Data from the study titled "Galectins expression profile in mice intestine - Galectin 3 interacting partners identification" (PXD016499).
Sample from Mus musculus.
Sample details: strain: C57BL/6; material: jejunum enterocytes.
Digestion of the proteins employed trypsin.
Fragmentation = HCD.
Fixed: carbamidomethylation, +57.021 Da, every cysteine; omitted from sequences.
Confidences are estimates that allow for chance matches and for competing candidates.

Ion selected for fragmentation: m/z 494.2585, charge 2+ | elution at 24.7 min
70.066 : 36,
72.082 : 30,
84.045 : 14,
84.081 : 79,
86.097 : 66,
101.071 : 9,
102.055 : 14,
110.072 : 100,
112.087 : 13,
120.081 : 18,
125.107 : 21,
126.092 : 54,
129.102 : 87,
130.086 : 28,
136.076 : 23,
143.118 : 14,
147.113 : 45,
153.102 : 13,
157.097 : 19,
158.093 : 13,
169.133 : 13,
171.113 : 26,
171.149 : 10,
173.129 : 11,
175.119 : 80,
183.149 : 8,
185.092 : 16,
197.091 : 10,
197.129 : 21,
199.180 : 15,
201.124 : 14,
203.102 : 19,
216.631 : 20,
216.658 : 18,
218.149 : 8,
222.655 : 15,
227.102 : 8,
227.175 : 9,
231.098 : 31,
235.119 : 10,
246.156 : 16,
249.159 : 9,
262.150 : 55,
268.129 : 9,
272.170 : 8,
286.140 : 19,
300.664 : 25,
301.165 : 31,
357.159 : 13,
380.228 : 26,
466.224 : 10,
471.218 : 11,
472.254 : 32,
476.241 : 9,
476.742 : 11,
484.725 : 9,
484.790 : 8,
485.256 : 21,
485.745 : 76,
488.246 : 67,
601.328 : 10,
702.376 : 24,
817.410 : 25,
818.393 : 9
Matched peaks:
| m/z | ion |
|---|---|
| 175.119 | y1 +R |
| 262.150 | y2 +S |
| 488.246 | y4 +PE |
| 601.328 | y5 +L |
| 301.165 | y5^2 |
| 702.376 | y6 +T |
| 817.410 | y7 +D |
| 171.113 | b1 +(+42.01)-K |
| 286.140 | b2 +D |
| 158.093 | y1-NH3 |
| 471.218 | y4-NH3 |
| 268.129 | b2-H2O |
| 143.118 | a1 |
| 485.256 | p-H2O^2 |
| 485.745 | p-NH3^2 |
| 70.066 | Imm-P |
| 84.045 | Imm-E-H2O |
| 84.081 | Imm-K-NH3 |
| 86.097 | Imm-L/I |
| 102.055 | Imm-E |
| 112.087 | Imm-R-NH3 |
Sequence: (+42.01)-KDTLPESR
Confidence in the match: very likely
Lower-ranked matches: -
Molecular formula: C41H70N12O16
Matched intensity: 44%
Backbone bonds with an ion: 6 of 7
Species: Mus musculus